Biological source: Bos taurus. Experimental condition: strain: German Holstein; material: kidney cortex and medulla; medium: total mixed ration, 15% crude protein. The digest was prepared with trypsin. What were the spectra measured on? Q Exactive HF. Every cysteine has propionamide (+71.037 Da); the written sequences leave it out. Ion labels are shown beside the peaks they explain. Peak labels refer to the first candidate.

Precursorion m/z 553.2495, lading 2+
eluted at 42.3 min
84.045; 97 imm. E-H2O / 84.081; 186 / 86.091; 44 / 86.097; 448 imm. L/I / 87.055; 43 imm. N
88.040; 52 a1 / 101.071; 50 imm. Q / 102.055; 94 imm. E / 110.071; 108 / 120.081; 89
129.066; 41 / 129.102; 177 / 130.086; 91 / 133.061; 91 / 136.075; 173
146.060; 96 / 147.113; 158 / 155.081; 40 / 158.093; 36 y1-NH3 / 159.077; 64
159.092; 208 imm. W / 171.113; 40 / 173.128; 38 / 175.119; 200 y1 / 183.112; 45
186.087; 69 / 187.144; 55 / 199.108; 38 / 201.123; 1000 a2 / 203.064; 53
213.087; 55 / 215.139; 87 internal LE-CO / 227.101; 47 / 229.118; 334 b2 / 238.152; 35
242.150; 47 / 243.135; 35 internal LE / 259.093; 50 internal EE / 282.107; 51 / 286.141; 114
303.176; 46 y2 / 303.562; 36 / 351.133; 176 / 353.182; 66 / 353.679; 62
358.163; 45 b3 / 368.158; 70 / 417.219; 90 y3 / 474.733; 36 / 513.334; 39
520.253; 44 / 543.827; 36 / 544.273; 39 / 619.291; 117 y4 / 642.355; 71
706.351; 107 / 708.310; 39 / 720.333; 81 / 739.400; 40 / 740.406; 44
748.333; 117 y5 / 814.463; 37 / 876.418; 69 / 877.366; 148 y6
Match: DLEEW[Oxidation]NQR
Est. probability: 90%
Alternative assignments: none found
Modifications: oxidation on W5; Calculated mass: 1104.4836 Da; Mass error: +0.8 ppm; Intensity explained: 51%; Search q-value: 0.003; Measured neutral mass: 1104.484 Da; Stretches of unproven order: D1-L2